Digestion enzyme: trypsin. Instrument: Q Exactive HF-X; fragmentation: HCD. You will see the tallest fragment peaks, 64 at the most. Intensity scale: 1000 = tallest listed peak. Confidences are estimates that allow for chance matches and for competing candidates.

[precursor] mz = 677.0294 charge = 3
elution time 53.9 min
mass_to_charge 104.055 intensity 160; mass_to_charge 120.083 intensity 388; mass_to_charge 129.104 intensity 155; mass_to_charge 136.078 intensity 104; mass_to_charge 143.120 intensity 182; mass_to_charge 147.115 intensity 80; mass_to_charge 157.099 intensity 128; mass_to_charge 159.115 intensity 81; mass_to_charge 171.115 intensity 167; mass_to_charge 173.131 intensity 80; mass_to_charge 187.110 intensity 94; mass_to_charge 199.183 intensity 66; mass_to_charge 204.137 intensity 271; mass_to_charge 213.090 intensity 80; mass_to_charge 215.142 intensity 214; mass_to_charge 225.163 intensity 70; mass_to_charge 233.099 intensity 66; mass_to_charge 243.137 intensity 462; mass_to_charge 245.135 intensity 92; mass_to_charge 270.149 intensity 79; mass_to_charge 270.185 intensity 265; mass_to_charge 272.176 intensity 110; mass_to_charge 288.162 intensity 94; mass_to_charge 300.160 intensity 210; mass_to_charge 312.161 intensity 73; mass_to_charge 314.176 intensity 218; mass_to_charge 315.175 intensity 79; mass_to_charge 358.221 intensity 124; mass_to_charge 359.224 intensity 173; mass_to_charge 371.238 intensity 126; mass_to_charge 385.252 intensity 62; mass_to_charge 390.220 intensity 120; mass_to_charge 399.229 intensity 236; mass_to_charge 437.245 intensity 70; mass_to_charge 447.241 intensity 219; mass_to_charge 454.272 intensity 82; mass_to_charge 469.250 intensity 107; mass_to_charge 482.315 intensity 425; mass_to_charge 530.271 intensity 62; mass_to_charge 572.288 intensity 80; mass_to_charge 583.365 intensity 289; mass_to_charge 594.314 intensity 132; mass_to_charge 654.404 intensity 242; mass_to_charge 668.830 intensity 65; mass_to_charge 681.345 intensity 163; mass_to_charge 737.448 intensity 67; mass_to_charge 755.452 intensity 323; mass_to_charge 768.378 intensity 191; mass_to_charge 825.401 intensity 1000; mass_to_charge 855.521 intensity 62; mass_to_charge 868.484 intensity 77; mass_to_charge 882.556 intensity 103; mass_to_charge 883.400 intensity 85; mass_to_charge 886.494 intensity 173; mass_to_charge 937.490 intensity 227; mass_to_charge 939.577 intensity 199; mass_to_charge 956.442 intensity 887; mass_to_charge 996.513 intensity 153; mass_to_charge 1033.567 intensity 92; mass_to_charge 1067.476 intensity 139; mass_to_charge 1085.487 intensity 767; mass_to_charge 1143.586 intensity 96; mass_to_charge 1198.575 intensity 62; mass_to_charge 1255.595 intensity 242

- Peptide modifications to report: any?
  No modifications to list.

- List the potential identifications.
  EKGEQPDVLFMTATPIPR
How sure: 99%
Next best: none

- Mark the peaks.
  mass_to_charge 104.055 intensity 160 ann imm. M; mass_to_charge 120.083 intensity 388 ann imm. F; mass_to_charge 129.104 intensity 155 ann ?; mass_to_charge 136.078 intensity 104 ann ?; mass_to_charge 143.120 intensity 182 ann ?; mass_to_charge 147.115 intensity 80 ann ?; mass_to_charge 157.099 intensity 128 ann ?; mass_to_charge 159.115 intensity 81 ann ?; mass_to_charge 171.115 intensity 167 ann ?; mass_to_charge 173.131 intensity 80 ann ?; mass_to_charge 187.110 intensity 94 ann ?; mass_to_charge 199.183 intensity 66 ann ?; mass_to_charge 204.137 intensity 271 ann ?; mass_to_charge 213.090 intensity 80 ann ?; mass_to_charge 215.142 intensity 214 ann ?; mass_to_charge 225.163 intensity 70 ann ?; mass_to_charge 233.099 intensity 66 ann ?; mass_to_charge 243.137 intensity 462 ann ?; mass_to_charge 245.135 intensity 92 ann ?; mass_to_charge 270.149 intensity 79 ann internal ATP; mass_to_charge 270.185 intensity 265 ann ?; mass_to_charge 272.176 intensity 110 ann y2; mass_to_charge 288.162 intensity 94 ann ?; mass_to_charge 300.160 intensity 210 ann ?; mass_to_charge 312.161 intensity 73 ann internal PDV; mass_to_charge 314.176 intensity 218 ann ?; mass_to_charge 315.175 intensity 79 ann b3; mass_to_charge 358.221 intensity 124 ann ?; mass_to_charge 359.224 intensity 173 ann ?; mass_to_charge 371.238 intensity 126 ann ?; mass_to_charge 385.252 intensity 62 ann ?; mass_to_charge 390.220 intensity 120 ann ?; mass_to_charge 399.229 intensity 236 ann ?; mass_to_charge 437.245 intensity 70 ann ?; mass_to_charge 447.241 intensity 219 ann ?; mass_to_charge 454.272 intensity 82 ann ?; mass_to_charge 469.250 intensity 107 ann ?; mass_to_charge 482.315 intensity 425 ann y4; mass_to_charge 530.271 intensity 62 ann ?; mass_to_charge 572.288 intensity 80 ann ?; mass_to_charge 583.365 intensity 289 ann y5; mass_to_charge 594.314 intensity 132 ann ?; mass_to_charge 654.404 intensity 242 ann y6; mass_to_charge 668.830 intensity 65 ann ?; mass_to_charge 681.345 intensity 163 ann ?; mass_to_charge 737.448 intensity 67 ann y7-18; mass_to_charge 755.452 intensity 323 ann y7; mass_to_charge 768.378 intensity 191 ann ?; mass_to_charge 825.401 intensity 1000 ann ?; mass_to_charge 855.521 intensity 62 ann ?; mass_to_charge 868.484 intensity 77 ann y8-18; mass_to_charge 882.556 intensity 103 ann ?; mass_to_charge 883.400 intensity 85 ann ?; mass_to_charge 886.494 intensity 173 ann y8; mass_to_charge 937.490 intensity 227 ann ?; mass_to_charge 939.577 intensity 199 ann ?; mass_to_charge 956.442 intensity 887 ann ?; mass_to_charge 996.513 intensity 153 ann b9; mass_to_charge 1033.567 intensity 92 ann y9; mass_to_charge 1067.476 intensity 139 ann ?; mass_to_charge 1085.487 intensity 767 ann ?; mass_to_charge 1143.586 intensity 96 ann b10; mass_to_charge 1198.575 intensity 62 ann ?; mass_to_charge 1255.595 intensity 242 ann ?
Likely interfering peptide: VGIEMGSSFGWGK, charge 2, m/z 677.84; its peaks: 147.115 y1; 157.099 b2; 204.137 y2; 270.185 b3; 390.220 y3; 399.229 b4; 447.241 y4; 530.271 b5; 594.314 y5; 681.345 y6; 768.378 y7; 825.401 y8; 956.442 y9; 1085.487 y10; 1198.575 y11; 1255.595 y12